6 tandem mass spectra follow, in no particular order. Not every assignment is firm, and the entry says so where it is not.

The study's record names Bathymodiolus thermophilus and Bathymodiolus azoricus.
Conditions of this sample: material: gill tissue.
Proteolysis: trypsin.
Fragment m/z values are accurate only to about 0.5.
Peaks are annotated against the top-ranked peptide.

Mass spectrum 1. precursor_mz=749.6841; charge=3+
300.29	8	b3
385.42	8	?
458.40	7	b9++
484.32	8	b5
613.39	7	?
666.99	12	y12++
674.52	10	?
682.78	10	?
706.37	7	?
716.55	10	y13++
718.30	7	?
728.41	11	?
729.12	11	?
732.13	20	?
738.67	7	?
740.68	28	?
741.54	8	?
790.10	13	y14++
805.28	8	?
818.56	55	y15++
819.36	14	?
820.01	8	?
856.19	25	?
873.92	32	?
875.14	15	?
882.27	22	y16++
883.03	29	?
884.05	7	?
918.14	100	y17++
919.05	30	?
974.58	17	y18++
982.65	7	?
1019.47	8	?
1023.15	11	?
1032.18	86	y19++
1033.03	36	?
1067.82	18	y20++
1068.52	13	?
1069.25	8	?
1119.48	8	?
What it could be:
- IADIAQGFVM[Oxidation]NGENVEDHSGK: good, 90%
Modifications: oxidation on M10 | Chemical formula: C94H147N27O35S | Observed mass: 2246.030 Da

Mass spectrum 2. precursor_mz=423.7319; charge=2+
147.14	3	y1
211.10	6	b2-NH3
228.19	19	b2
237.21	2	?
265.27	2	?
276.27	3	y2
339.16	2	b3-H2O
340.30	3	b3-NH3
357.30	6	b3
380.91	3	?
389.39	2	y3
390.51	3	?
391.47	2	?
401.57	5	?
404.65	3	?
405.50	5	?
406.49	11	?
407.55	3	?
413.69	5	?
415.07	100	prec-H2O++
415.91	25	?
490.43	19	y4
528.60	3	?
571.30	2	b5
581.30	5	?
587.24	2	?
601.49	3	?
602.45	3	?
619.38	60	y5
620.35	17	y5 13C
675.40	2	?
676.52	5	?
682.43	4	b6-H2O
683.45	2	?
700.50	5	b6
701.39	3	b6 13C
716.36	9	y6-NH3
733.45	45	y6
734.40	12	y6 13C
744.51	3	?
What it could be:
- INETLEK: good, 95%
Modifications: none | Chemical formula: C36H63N9O14 | Observed mass: 845.449 Da

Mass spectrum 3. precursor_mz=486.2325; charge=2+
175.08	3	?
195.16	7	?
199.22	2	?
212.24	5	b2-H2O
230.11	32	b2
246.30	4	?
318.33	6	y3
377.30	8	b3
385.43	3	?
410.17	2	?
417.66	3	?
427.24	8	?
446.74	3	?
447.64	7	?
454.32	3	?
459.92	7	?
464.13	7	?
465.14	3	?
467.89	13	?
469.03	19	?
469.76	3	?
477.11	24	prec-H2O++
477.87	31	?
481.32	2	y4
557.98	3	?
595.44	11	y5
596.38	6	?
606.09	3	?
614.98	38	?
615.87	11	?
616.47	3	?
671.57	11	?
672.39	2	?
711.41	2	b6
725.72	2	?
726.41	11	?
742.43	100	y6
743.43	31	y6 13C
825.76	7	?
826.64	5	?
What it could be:
- TQFNYGNK: good, 95%
Modifications: none | Chemical formula: C43H62N12O14 | Observed mass: 970.450 Da

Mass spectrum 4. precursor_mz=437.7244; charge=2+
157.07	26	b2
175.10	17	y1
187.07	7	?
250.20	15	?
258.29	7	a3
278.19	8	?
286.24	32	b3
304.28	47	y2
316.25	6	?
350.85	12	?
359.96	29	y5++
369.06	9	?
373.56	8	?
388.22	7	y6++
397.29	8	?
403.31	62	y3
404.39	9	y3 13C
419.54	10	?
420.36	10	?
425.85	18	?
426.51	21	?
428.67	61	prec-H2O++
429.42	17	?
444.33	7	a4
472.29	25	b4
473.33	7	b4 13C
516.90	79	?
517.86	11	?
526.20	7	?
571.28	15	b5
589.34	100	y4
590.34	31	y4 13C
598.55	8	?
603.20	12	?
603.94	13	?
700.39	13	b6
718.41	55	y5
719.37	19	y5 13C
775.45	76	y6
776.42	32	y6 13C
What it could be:
- VGEWVER: good, 90%
Modifications: none | Chemical formula: C39H59N11O12 | Observed mass: 873.434 Da

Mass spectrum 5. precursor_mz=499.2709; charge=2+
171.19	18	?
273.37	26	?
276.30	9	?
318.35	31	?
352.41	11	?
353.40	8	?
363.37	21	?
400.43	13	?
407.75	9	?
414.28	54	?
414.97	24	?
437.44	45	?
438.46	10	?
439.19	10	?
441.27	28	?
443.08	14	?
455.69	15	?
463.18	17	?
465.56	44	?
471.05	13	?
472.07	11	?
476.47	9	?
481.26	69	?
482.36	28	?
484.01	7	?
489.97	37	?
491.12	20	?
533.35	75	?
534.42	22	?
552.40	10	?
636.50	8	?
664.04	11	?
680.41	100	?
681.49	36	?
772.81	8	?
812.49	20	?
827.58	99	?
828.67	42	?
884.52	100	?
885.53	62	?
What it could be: unknown
Observed mass: 996.527 Da

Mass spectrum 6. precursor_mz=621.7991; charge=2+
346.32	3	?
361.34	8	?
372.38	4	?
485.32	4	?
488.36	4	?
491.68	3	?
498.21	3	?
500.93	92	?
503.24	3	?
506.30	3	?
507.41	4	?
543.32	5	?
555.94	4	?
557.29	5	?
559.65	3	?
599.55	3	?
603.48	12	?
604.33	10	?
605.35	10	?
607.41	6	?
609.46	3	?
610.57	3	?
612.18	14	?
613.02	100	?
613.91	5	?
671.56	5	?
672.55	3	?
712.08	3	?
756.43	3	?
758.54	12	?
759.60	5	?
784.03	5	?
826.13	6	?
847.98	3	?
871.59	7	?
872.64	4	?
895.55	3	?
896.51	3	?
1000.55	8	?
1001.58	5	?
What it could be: not identified
Observed mass: 1241.584 Da